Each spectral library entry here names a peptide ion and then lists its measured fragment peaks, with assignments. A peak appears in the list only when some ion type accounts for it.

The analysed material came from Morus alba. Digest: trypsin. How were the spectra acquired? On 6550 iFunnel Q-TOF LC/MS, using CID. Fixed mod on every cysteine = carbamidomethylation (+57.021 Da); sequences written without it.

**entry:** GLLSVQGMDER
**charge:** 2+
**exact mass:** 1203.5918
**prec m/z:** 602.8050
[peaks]
[72.082, 49.0%] imm. V
[86.097, 100.0%] imm. L/I
[104.051, 28.2%] imm. M
[143.119, 39.1%] a2
[171.110, 34.0%] b2
[285.154, 40.0%] internal VQG
[368.155, 39.6%] y6²⁺
[371.224, 28.7%] b4
[517.742, 46.8%] y9²⁺
[574.299, 44.3%] y10²⁺
[598.352, 38.9%] b6
[607.256, 50.3%] y5
[735.308, 40.8%] y6
[834.368, 47.6%] y7
[904.390, 23.0%] y8-NH3
[921.406, 70.2%] y8
Assignment confidence: confident

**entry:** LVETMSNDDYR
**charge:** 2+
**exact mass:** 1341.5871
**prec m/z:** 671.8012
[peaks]
[60.044, 6.5%] imm. S
[86.096, 62.1%] imm. L/I
[104.050, 8.4%] imm. M
[185.165, 100.0%] a2
[213.157, 47.4%] b2
[338.180, 13.6%] y2
[342.199, 27.1%] b3
[443.247, 28.3%] b4
[556.268, 7.2%] b5-H2O
[556.708, 8.7%] y9-H2O²⁺
[574.284, 10.9%] b5
[615.248, 14.3%] y10²⁺
[661.317, 8.9%] b6
[662.801, 29.7%] precursor-H2O²⁺
[663.289, 25.9%] precursor-NH3²⁺
[682.270, 6.5%] y5
[752.283, 5.7%] y6-NH3
[769.315, 40.2%] y6
[900.351, 33.9%] y7
[1001.399, 30.1%] y8
[1005.408, 5.3%] b9
[1112.421, 9.6%] y9-H2O
[1130.440, 62.3%] y9
Assignment confidence: confident

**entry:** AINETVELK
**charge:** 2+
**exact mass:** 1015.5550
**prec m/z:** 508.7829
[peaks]
[72.080, 71.3%] imm. V
[147.116, 11.0%] y1
[157.131, 100.0%] a2
[185.127, 41.2%] b2
[260.196, 6.4%] y2
[473.277, 7.7%] y8²⁺
[500.273, 11.3%] precursor-NH3²⁺
[500.776, 11.9%] precursor-NH3²⁺ 13C
[589.365, 10.7%] y5
[718.407, 8.1%] y6
[814.422, 6.8%] y7-H2O
[832.446, 67.3%] y7
Assignment confidence: confident

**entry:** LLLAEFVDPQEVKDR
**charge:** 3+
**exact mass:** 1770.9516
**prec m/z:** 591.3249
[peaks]
[70.066, 11.4%] imm. P
[72.080, 24.2%] imm. V
[86.096, 99.8%] imm. L/I
[185.128, 15.3%] internal LA
[199.179, 61.1%] a2
[201.088, 9.4%] internal AE
[227.175, 64.7%] b2
[340.258, 24.3%] b3
[411.293, 11.8%] b4
[418.237, 8.1%] y3
[436.234, 18.8%] y7²⁺
[493.743, 12.1%] y8²⁺
[494.243, 13.1%] y8²⁺ 13C
[522.331, 7.5%] b5-H2O
[543.276, 16.1%] y9²⁺
[681.336, 38.1%] y11²⁺
[716.855, 39.3%] y12²⁺
[717.352, 46.9%] y12²⁺ 13C
[773.400, 100.0%] y13²⁺
[829.947, 13.3%] y14²⁺
[871.458, 17.6%] y7
[986.510, 8.8%] y8
Assignment confidence: confident

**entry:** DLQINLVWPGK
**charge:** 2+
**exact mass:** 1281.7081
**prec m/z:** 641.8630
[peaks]
[72.081, 10.9%] imm. V
[84.043, 7.6%] imm. Q-NH3
[84.080, 5.1%] imm. K-NH3
[86.093, 7.8%] imm. L/I
[101.069, 22.8%] imm. Q
[201.122, 11.7%] a2
[204.133, 9.3%] y2
[214.155, 6.7%] internal LQ-CO
[229.116, 12.2%] b2
[242.149, 7.6%] internal LQ
[283.177, 6.2%] y3-H2O
[301.186, 100.0%] y3
[357.174, 37.6%] b3
[470.258, 10.5%] b4
[487.265, 44.2%] y4
[519.298, 24.6%] y9-NH3²⁺
[586.330, 8.3%] y5
[697.375, 4.3%] b6
[699.418, 5.6%] y6
[796.437, 5.6%] y7-NH3
[813.461, 18.3%] y7
[926.545, 18.0%] y8
[965.511, 5.9%] b8-NH3
Assignment confidence: confident